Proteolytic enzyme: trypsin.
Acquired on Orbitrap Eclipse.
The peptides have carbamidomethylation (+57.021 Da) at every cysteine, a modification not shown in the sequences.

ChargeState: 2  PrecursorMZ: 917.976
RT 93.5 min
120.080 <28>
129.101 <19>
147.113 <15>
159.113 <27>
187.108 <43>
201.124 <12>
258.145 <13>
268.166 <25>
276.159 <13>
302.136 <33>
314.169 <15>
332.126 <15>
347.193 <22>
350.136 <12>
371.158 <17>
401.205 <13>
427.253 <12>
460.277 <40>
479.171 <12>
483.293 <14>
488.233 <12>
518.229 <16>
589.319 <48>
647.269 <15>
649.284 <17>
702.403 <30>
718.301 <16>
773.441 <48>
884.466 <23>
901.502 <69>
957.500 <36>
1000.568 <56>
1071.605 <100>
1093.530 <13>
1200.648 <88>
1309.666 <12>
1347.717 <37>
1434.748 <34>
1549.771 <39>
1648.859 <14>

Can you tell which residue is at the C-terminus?
K = lysine.

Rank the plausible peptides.
VSVDSFEAVQALELAEK
Confidence: near certain

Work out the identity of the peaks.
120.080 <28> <Imm-F>
129.101 <19> <y1-H2O>
147.113 <15> <y1>
159.113 <27> <a2>
187.108 <43> <b2>
201.124 <12> <unassigned>
258.145 <13> <y2-H2O>
268.166 <25> <b3-H2O>
276.159 <13> <y2>
302.136 <33> <int. SVD>
314.169 <15> <int. ALE>
332.126 <15> <int. DSF-H2O>
347.193 <22> <y3>
350.136 <12> <int. DSF>
371.158 <17> <unassigned>
401.205 <13> <b4>
427.253 <12> <int. ALEL>
460.277 <40> <y4>
479.171 <12> <unassigned>
483.293 <14> <unassigned>
488.233 <12> <b5>
518.229 <16> <unassigned>
589.319 <48> <y5>
647.269 <15> <unassigned>
649.284 <17> <unassigned>
702.403 <30> <y6>
718.301 <16> <unassigned>
773.441 <48> <y7>
884.466 <23> <y8-NH3>
901.502 <69> <y8>
957.500 <36> <unassigned>
1000.568 <56> <y9>
1071.605 <100> <y10>
1093.530 <13> <unassigned>
1200.648 <88> <y11>
1309.666 <12> <unassigned>
1347.717 <37> <y12>
1434.748 <34> <y13>
1549.771 <39> <y14>
1648.859 <14> <unassigned>